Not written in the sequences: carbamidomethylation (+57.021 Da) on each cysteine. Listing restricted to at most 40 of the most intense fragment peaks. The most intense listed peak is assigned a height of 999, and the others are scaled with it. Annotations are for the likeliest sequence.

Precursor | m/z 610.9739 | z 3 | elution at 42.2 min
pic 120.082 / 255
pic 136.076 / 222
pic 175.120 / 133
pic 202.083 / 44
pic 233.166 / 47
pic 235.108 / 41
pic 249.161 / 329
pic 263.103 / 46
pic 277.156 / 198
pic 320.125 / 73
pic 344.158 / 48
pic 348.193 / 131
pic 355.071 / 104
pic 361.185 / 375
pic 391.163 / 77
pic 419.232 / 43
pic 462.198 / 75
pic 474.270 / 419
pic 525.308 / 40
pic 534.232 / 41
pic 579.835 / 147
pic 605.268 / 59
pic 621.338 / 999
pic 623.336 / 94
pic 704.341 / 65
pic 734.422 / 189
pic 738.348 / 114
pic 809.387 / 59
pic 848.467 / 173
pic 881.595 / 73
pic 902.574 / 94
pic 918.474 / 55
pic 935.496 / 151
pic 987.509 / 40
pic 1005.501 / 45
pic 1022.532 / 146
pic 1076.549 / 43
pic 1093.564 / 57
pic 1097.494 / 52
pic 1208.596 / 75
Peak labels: 120.08 imm F, 136.08 imm Y, 175.12 y1, 202.08 internal SN, 235.11 internal YA, 249.16 a2, 263.10 internal FD, 277.16 b2, 320.13 internal GFD, 344.16 y3-NH3, 348.19 b3, 361.19 y3, 391.16 internal AGFD, 419.23 b4, 474.27 y4, 621.34 y5, 734.42 y6, 738.35 b7, 809.39 b8, 848.47 y7, 918.47 y8-NH3, 935.50 y8, 1005.50 y9-NH3, 1022.53 y9, 1076.55 y10-NH3, 1093.56 y10, 1097.49 b11, 1208.60 y11
Best candidate: IYAAGFDASSNIFLGER
P(correct): 99%
Molecular formula: C83H123N21O26; Theoretical neutral mass: 1829.8948 Da; Intensity explained: 84%; Neutral mass: 1829.900 Da; Stretches of unproven order: I1-Y2, G5-F6, G15-E16

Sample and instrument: The sample was sourced from Homo sapiens. Protein cleavage by trypsin. Acquired with HCD fragmentation.